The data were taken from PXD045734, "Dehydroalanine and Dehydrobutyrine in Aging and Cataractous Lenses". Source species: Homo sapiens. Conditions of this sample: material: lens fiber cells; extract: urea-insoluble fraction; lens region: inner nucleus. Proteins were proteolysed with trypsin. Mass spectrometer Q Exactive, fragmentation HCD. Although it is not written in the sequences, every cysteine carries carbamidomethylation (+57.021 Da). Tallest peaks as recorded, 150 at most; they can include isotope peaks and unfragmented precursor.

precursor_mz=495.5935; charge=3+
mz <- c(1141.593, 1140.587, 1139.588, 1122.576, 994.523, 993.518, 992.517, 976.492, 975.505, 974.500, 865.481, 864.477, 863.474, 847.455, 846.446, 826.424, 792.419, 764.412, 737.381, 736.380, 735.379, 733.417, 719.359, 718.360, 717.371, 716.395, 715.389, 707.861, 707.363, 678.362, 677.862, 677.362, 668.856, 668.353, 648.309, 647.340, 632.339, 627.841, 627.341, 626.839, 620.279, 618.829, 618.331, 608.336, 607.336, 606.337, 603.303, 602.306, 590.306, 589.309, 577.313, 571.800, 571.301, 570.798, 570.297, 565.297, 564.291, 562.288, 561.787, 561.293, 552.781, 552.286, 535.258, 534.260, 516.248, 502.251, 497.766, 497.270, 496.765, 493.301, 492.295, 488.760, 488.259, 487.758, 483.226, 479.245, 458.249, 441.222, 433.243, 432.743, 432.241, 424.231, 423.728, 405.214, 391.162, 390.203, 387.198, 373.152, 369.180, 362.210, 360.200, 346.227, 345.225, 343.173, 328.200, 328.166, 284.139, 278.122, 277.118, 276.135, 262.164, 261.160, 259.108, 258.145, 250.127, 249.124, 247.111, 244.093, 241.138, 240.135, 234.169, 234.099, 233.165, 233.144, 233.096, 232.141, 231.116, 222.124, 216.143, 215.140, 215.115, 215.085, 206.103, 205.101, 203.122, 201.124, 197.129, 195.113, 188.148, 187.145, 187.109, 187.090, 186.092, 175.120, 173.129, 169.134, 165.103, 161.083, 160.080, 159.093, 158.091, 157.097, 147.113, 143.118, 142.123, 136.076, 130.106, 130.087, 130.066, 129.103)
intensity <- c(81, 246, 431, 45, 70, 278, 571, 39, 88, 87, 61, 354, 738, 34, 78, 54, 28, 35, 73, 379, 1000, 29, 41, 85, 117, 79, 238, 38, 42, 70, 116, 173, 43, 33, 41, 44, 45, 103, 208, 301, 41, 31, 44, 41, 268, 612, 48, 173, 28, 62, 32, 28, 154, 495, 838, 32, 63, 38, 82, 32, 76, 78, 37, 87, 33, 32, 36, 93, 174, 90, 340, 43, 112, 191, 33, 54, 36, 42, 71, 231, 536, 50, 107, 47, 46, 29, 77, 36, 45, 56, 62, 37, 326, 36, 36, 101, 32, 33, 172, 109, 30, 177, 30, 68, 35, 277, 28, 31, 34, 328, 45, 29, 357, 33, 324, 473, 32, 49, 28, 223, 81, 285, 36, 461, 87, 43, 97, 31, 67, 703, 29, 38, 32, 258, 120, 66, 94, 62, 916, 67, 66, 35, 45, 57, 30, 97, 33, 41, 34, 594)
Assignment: MTIFEKENFIGR, 99%
Modifications: none
Molecular formula: C67H105N17O19S
Calculated mass: 1483.7493 Da
Intensity explained: 76%
Bond coverage: 11 of 11
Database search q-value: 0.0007
Protein match: Beta-crystallin A3 (CRYBA1, P05813)
Position in protein: 126-137
Residues the ladder does not order: none
Identified fragments: 175.120: y1 | 232.141: y2 | 345.225: y3 | 492.295: y4 | 606.337: y5 | 735.379: y6 | 863.474: y7 | 432.241: y7^2 | 992.517: y8 | 1139.588: y9 | 570.297: y9^2 | 626.839: y10^2 | 677.362: y11^2 | 233.096: b2 | 158.091: y1-NH3 | 215.115: y2-NH3 | 328.200: y3-NH3 | 589.309: y5-NH3 | 717.371: y6-H2O | 718.360: y6-NH3 | 846.446: y7-NH3 | 423.728: y7-NH3^2 | 974.500: y8-H2O | 487.758: y8-H2O^2 | 561.293: y9-H2O^2 | 561.787: y9-NH3^2 | 618.331: y10-NH3^2 | 668.353: y11-H2O^2 | 668.856: y11-NH3^2 | 215.085: b2-H2O | 328.166: b3-H2O | 205.101: a2 | 187.145: int(TI-CO) | 197.129: int(TI-H2O) | 215.140: int(TI) | 233.165: int(IF-CO) | 240.135: int(EK-H2O) | 244.093: int(EN) | 249.124: int(FE-CO) | 258.145: int(EK) | 259.108: int(FE-H2O) | 261.160: int(IF) | 277.118: int(FE) | 362.210: int(TIF) | 373.152: int(ENF-H2O) | 390.203: int(IFE) | 391.162: int(ENF) | 405.214: int(FEK) | 534.260: int(FEKE) | 188.148: int(TI-CO) 13C | 206.103: a2 13C | 216.143: int(TI) 13C | 233.144: y2 13C | 234.099: b2 13C | 234.169: int(IF-CO) 13C | 241.138: int(EK-H2O) 13C | 250.127: int(FE-CO) 13C | 262.164: int(IF) 13C | 278.122: int(FE) 13C | 346.227: y3 13C | 424.231: y7-NH3^2 13C | 432.743: y7^2 13C | 433.243: y7^2 13C2 | 488.259: y8-H2O^2 13C | 488.760: y8-H2O^2 13C2 | 493.301: y4 13C | 562.288: y9-NH3^2 13C | 570.798: y9^2 13C | 571.301: y9^2 13C2 | 571.800: y9^2 13C3 | 607.336: y5 13C | 608.336: y5 13C2 | 618.829: y10-NH3^2 13C | 627.341: y10^2 13C | 627.841: y10^2 13C2 | 677.862: y11^2 13C | 678.362: y11^2 13C2 | 719.359: y6-NH3 13C | 736.380: y6 13C | 737.381: y6 13C2 | 847.455: y7-NH3 13C | 864.477: y7 13C | 865.481: y7 13C2 | 975.505: y8-H2O 13C | 993.518: y8 13C | 994.523: y8 13C2 | 1140.587: y9 13C | 1141.593: y9 13C2